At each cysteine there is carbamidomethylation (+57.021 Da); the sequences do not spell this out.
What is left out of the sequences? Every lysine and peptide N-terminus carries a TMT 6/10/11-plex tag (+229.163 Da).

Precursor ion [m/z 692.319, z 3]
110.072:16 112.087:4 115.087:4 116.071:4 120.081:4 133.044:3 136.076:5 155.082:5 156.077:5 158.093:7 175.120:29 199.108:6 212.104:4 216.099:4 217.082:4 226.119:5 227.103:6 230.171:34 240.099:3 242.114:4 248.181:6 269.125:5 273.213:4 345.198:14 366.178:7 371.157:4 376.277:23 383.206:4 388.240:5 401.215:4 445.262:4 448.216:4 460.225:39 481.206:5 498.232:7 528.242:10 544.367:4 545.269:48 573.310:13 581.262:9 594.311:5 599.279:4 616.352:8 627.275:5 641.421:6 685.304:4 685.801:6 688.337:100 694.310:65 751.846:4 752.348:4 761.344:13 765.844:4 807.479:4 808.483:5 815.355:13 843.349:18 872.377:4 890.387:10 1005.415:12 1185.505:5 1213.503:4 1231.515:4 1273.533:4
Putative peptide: DDLDPERN(+0.98)ESEPGSQ(+0.98)R (prob. 99%)
Molecular formula: C80[13C]4H132N23[15N]O37; Explained intensity: 70%; Protein: Voltage-dependent calcium channel subunit alpha-2/delta-1 (Cacna2d1, O08532); Protein positions: 129-144; Organism: Mus musculus; Measured neutral mass: 2073.935 Da; Residues the ladder does not order: P5-E6, S10-E11, G13-Q15
Peak labels: 688.337 b4, 694.310 y12++, 545.269 y5, 460.225 b2, 230.171 whole tag, 175.120 y1, 345.198 b1, 573.310 b3, 761.344 y7, 1005.415 y9, 528.242 y5-NH3, 890.387 y8, 581.262 y10++, 498.232 DPER internal, 158.093 y1-NH3, 199.108 PE-CO internal, 227.103 PE internal, 685.801 y12-NH3++, 155.082 PG internal, 627.275 PERN(+0.98)E internal, 1273.533 y11-NH3, 765.844 b11++, 685.304 y12-H2O++, 872.377 y8-H2O, 371.157 SEPG internal, 112.087 Imm-R-NH3, 242.114 PGS internal, 217.082 ES internal, 383.206 PER internal, 448.216 y4, 216.099 y4-NH3++

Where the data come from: Sample from Mus musculus. Experimental condition: strain: C57BL/6J; material: pancreatic islets.